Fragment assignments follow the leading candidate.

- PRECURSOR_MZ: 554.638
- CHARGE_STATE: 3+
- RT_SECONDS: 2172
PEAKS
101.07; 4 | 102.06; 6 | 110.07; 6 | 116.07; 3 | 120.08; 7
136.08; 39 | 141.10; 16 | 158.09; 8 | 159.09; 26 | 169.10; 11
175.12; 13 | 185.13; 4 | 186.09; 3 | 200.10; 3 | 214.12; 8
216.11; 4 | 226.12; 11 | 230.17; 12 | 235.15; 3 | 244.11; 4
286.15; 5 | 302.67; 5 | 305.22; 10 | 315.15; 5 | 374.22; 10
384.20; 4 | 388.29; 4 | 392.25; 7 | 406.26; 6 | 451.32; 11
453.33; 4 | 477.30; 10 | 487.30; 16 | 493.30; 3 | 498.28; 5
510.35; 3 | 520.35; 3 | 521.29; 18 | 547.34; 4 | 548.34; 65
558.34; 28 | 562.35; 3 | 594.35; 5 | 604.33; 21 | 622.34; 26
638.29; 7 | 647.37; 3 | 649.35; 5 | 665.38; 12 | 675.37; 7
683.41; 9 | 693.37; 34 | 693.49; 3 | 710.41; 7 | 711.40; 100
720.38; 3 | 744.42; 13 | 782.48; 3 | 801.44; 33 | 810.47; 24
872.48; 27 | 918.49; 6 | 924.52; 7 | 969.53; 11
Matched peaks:
175.12	y1 +R
374.22	y3 +AQ
487.30	y4 +L
558.34	y5 +A
744.42	y6 +W
801.44	y7 +G
872.48	y8 +A
969.53	y9 +P
392.25	b1 +[TMTpro]-S
521.29	b2 +E
622.34	b3 +T
693.37	b4 +A
918.49	b7 +PAG
158.09	y1-NH3
286.15	y2-NH3
604.33	b3-H2O
675.37	b4-H2O
493.30	a2
594.35	a3
665.38	a4
141.10	internal-AP-CO
169.10	internal-AP
185.13	internal-AL
200.10	internal-AQ
216.11	internal-GW-CO
226.12	internal-PAG
244.11	internal-GW
315.15	internal-AGW
101.07	imm Q
102.06	imm E
159.09	imm W
305.22	intact tag
Ranking:
#1 [TMTpro]-SETAPAGWALAQR (prob. 99%)
Matched intensity: 52%

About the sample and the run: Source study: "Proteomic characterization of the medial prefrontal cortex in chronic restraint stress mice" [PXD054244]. Species of origin: Mus musculus. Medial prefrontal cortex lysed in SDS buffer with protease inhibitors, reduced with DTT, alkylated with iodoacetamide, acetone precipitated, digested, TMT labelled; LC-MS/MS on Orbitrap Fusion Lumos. Recorded for this sample: material: medial prefrontal cortex. Protease for the digest: trypsin. The spectra were recorded on Orbitrap Fusion Lumos.